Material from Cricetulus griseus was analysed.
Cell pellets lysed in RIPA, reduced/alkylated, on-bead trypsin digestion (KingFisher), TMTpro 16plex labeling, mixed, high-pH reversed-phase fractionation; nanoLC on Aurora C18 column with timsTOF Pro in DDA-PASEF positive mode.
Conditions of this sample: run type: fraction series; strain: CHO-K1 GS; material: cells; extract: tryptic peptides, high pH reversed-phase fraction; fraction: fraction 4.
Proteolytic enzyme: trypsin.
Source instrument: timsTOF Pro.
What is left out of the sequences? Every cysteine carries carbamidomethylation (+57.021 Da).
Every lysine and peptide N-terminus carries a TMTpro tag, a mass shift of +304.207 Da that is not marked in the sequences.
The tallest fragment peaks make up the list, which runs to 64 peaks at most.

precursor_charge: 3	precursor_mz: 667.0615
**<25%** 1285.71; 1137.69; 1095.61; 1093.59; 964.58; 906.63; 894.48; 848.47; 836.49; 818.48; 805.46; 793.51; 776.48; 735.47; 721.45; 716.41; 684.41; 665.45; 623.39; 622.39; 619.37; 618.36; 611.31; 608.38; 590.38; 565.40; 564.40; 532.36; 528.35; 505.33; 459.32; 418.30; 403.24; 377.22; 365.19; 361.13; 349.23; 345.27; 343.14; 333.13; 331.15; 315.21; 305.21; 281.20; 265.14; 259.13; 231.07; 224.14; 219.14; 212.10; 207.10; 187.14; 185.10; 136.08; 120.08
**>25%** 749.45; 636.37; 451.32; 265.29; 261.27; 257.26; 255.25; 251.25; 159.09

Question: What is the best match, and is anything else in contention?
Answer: LSMLSQEIQTLK (very strong)

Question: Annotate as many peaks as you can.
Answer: [(451.32, "y1+"), (564.40, "y2+"), (665.45, "y3+"), (793.51, "y4+"), (418.30, "b1+"), (505.33, "b2+"), (636.37, "b3+"), (749.45, "b4+"), (836.49, "b5+"), (1093.59, "b7+"), (776.48, "y4-NH3+"), (618.36, "b3-H2O+"), (818.48, "b5-H2O+"), (608.38, "a3+"), (721.45, "a4+"), (305.21, "cleaved tag")]

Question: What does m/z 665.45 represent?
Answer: That peak, m/z 665.45, is y3+: the last 3 residues (TLK), charge 1+.

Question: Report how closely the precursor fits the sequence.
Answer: The theoretical m/z is 667.0633, which gives an error of -2.7 ppm.

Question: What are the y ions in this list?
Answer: y1, y2, y3 and y4.

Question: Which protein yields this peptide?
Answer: Fasciculation and elongation protein zeta 2 (Fez2, A0A8C2M9V2), residues 186 to 197; the same sequence is also encoded elsewhere (other genes: 1).